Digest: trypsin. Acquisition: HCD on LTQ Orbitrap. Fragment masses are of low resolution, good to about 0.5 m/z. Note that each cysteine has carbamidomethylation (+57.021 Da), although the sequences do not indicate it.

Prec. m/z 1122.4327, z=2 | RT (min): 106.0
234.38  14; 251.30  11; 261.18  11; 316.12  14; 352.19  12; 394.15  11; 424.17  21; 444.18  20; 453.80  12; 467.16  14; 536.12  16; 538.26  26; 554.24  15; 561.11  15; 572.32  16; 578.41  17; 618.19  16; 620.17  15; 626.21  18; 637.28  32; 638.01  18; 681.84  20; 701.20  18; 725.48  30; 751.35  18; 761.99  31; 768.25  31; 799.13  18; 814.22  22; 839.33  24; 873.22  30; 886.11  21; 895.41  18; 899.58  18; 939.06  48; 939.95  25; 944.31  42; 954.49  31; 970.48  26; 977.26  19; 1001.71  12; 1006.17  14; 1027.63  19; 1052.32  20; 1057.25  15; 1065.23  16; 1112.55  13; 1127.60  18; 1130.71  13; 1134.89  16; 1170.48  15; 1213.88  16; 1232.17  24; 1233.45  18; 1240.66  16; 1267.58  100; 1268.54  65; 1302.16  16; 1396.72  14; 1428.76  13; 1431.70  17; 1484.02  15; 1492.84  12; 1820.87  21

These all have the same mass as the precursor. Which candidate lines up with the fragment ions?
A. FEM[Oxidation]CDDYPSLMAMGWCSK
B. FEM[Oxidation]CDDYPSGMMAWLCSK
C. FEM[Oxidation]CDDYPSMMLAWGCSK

Chosen: A (FEM[Oxidation]CDDYPSLMAMGWCSK).

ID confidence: firm
Peak labels: 394.15 = y3+; 424.17 = b3+; 620.17 = y5-NH3+; 637.28 = y5+; 751.35 = y6-NH3+; 768.25 = y6+; 814.22 = b6+; 839.33 = y7+; 970.48 = y8+; 977.26 = b7+; 1170.48 = y10+; 1267.58 = y11+; 1268.54 = y11+ isotope